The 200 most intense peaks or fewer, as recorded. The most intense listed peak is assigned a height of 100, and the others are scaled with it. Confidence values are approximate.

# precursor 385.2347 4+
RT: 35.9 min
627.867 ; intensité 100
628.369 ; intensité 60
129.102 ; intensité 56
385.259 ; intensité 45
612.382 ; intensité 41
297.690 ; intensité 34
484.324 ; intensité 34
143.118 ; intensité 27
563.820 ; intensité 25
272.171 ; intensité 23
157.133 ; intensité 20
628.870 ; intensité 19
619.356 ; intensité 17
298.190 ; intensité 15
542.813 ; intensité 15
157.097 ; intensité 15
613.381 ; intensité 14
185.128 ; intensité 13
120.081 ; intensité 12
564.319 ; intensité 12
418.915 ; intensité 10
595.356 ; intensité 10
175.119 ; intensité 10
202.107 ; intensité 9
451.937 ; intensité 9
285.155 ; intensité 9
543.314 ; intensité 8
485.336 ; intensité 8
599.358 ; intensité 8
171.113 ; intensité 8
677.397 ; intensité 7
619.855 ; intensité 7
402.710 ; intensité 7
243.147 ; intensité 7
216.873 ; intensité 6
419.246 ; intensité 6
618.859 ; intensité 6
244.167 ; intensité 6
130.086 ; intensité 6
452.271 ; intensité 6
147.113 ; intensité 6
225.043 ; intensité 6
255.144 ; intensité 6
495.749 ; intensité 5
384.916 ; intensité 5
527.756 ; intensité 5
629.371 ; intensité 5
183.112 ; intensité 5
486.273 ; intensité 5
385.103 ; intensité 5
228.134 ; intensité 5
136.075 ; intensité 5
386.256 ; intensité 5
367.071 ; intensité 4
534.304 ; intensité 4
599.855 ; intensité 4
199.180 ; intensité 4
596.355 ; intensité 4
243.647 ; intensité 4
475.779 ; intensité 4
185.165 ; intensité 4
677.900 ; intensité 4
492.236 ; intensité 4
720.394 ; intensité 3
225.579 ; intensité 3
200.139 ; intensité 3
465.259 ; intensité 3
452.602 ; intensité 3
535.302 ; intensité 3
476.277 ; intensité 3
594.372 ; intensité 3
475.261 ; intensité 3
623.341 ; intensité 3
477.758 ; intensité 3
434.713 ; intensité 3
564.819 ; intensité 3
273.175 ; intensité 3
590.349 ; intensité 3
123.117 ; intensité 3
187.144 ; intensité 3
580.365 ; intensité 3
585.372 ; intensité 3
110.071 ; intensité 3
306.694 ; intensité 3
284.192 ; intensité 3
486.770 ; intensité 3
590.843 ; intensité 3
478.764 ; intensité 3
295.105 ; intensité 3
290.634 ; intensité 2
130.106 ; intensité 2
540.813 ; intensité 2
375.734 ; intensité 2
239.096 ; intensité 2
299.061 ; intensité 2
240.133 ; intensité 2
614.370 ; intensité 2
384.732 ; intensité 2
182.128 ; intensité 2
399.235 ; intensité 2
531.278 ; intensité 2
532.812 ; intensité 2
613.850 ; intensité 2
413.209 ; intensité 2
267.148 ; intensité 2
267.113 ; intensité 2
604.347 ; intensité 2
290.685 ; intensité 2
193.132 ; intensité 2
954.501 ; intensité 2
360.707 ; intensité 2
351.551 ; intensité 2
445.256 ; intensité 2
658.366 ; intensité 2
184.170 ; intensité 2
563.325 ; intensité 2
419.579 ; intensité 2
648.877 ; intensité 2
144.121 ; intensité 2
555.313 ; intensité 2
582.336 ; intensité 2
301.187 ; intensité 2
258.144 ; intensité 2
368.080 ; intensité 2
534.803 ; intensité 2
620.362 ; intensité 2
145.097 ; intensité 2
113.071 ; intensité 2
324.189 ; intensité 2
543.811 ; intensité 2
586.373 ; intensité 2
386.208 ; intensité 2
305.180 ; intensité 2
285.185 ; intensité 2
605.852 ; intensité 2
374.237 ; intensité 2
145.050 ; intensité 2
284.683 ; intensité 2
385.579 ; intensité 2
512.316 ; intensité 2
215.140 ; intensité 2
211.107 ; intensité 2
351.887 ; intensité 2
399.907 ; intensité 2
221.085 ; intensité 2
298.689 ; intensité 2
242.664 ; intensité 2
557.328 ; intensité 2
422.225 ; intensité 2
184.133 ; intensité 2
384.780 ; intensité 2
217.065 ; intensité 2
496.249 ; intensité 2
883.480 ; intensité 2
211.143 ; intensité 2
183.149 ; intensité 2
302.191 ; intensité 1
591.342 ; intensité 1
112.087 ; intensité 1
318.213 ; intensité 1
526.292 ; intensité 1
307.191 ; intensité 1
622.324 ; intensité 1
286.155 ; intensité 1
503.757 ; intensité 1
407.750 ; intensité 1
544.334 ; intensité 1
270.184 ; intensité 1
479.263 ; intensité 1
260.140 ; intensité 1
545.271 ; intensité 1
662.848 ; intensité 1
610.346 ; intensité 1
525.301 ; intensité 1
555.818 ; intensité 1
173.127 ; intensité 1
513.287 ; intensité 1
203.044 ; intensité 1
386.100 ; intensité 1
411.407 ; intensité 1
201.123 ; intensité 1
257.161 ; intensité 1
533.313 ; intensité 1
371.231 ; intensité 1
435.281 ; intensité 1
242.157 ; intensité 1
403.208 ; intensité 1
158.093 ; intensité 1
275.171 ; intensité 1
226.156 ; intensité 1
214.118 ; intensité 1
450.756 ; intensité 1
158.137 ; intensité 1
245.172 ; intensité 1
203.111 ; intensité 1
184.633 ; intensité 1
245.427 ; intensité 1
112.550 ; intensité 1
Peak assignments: 627.867 [y12^2]; 628.369 [y12^2 13C]; 129.102 [y1-H2O]; 157.133 [a2]; 628.870 [y12^2 13C2]; 619.356 [y12-NH3^2]; 542.813 [y10^2]; 185.128 [b2]; 418.915 [y12^3]; 451.937 [y13^3]; 543.314 [y10^2 13C]; 599.358 [y11^2]; 677.397 [y13^2]; 619.855 [y12-NH3^2 13C]; 419.246 [y12^3 13C]; 618.859 [y12-H2O^2]; 130.086 [y1-NH3]; 452.271 [y13^3 13C]; 147.113 [y1]; 629.371 [y12^2 13C3]; 486.273 [y9^2]; 228.134 [int. AVG]; 534.304 [y10-NH3^2]; 599.855 [y11^2 13C]; 677.900 [y13^2 13C]; 452.602 [y13^3 13C2]; 477.758 [y9-NH3^2]; 590.349 [y11-H2O^2]; 284.192 [b3]; 590.843 [y11-NH3^2]; 130.106 [y1-H2O 13C]; 531.278 [y5]; 954.501 [y9-NH3]; 419.579 [y12^3 13C2]; 534.803 [y10-NH3^2 13C]; 620.362 [y12-NH3^2 13C2]; 543.811 [y10^2 13C2]; 305.180 [y3]; 399.907 [y11^3]; 883.480 [y8-NH3]; 591.342 [y11-NH3^2 13C]; 112.087 [immonium R-NH3]; 544.334 [b11-NH3^2]; 450.756 [y8^2]; 158.137 [a2 13C]
Match: LAVGLIAGRRPEGTK, 0.99
PTMs: none; Formula: C67H120N22O19; Precursor error: -0.2 ppm; Intensity explained: 40%; Protein's organism: Mus musculus

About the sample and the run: Taxon: Mus musculus. The sample: strain: NRAS-mutated mouse melanoma cells; material: cultured melanoma cells; medium: HAM F-12 with 10% fetal bovine serum; extract: anti-ARAF immunoprecipitation, on-bead tryptic digest. Proteins were subjected to digestion with trypsin. Instrument = Q Exactive HF-X; fragmentation = HCD.